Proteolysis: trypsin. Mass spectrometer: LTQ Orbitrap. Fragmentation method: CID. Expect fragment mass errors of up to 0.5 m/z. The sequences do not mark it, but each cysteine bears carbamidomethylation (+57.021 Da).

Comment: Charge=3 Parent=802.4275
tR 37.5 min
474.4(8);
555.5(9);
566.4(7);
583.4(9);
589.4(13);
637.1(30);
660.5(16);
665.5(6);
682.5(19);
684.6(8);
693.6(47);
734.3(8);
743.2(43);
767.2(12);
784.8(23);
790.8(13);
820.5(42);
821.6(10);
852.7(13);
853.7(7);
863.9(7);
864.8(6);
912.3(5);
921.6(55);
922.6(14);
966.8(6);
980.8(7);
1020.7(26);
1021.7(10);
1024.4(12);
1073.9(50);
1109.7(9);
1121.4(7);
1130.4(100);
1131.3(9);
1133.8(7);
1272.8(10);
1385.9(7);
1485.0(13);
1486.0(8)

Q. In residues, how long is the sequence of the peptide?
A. Length: 21 residues.

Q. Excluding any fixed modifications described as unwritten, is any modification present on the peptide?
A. No modification to report.

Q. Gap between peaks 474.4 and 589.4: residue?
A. They sit 115.0 apart, and that matches aspartate (D) (residue mass 115.0).

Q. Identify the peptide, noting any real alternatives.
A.
#1 QQVQVVGLQEYLVTCADDVIK: confident, 99%

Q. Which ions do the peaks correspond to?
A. y4 at 474.4, b10(2+) or a5 at 555.5, b5-NH3 at 566.4, b5 at 583.4, y5 at 589.4, b11(2+) at 637.1, y6 at 660.5, b6-NH3 at 665.5, b6 at 682.5, b12-H2O(2+) at 684.6, b12(2+) at 693.6, b13(2+) at 743.2, b14-H2O(2+) at 784.8, y7 at 820.5, y7+i at 821.6, b8 at 852.7, y16(2+) at 912.3, y8 at 921.6, y8+i at 922.6, b17(2+) at 966.8, b9 at 980.8, y9 at 1020.7, y9+i at 1021.7, b18(2+) at 1024.4, b19(2+) at 1073.9, b10 at 1109.7, b20-H2O(2+) at 1121.4, b20(2+) at 1130.4, y10 at 1133.8, b11 at 1272.8, b12 at 1385.9, b13 at 1485.0, b13+i at 1486.0

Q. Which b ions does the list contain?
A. b5, b6, b8, b9, b10, b11, b12, b13, b17, b18, b19 and b20.

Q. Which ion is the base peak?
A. At m/z 1130.4 the ion is b20(2+), which denotes the first 20 residues (QQVQVVGLQEYLVTCADDVI), charge 2+.

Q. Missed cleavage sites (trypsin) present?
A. The peptide contains none.